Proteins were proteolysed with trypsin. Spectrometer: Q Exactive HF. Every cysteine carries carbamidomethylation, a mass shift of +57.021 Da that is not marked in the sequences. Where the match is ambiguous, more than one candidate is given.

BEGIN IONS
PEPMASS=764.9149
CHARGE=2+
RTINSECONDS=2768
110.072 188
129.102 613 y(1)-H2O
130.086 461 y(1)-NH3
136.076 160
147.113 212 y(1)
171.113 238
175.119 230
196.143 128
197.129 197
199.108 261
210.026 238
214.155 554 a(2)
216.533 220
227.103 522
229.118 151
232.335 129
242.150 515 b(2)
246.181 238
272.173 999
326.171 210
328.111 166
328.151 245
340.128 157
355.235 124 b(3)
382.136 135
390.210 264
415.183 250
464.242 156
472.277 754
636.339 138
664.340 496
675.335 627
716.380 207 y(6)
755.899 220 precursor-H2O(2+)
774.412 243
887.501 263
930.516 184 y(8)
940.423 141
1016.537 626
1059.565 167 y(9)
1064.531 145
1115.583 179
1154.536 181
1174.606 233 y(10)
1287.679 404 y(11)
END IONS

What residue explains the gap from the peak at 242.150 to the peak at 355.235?
Peak-to-peak difference 113.085; matches leucine or isoleucine (L/I), residue mass 113.084.

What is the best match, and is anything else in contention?
QLIDETLQIQEAK, confident, 99%

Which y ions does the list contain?
y1, y6, y8, y9, y10 and y11.